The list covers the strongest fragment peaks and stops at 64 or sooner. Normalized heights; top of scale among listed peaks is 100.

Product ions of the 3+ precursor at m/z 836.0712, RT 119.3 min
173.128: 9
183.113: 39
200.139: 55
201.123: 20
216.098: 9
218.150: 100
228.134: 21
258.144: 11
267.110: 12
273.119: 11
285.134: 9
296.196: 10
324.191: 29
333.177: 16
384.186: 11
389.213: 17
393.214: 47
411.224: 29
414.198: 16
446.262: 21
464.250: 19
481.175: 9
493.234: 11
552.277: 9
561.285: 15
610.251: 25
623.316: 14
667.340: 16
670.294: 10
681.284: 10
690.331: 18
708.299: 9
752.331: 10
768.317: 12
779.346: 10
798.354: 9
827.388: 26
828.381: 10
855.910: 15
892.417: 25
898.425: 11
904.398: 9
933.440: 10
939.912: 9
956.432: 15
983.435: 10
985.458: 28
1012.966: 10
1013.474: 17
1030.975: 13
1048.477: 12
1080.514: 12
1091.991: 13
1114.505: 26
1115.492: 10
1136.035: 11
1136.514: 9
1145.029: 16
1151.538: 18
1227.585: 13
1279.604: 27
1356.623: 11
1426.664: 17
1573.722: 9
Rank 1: [Gln->pyro-Glu]-QVLSANAEHFAQIESAHEDIDAK (99%)
Calculated monoisotopic mass: 2505.1772 Da | Mass error: +5.8 ppm | Intensity explained: 74% | Bonds covered: 18 of 22 | Species: Caenorhabditis elegans
Identified fragments: 218.15 y2, 333.18 y3, 446.26 y4, 561.29 y5, 690.33 y6, 827.39 y7, 414.20 y7^2+, 898.43 y8, 985.46 y9, 493.23 y9^2+, 1114.51 y10, 1227.59 y11, 1426.66 y13, 1573.72 y14, 855.91 y15^2+, 1012.97 y18^2+, 1048.48 y19^2+, 1091.99 y20^2+, 324.19 b3, 411.22 b4, 667.34 b7, 933.44 b9, 1080.51 b10, 1151.54 b11, 1279.60 b12, 1030.98 b19^2+, 1145.03 b21^2+, 200.14 y2-H2O, 201.12 y2-NH3, 393.21 b4-H2O, 464.25 b5-H2O, 779.35 b8-NH3, 1136.04 b21-H2O^2+, 1136.51 b21-NH3^2+, 183.11 a2, 296.20 a3, 267.11 internal EH, 273.12 internal SAN, 285.13 internal HF, 1013.47 y18^2+ isotope

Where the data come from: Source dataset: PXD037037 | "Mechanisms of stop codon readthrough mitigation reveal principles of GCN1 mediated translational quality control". Species in the dataset: Caenorhabditis elegans and Homo sapiens. Peptides were produced with trypsin as the protease. Acquired on Q Exactive HF with HCD.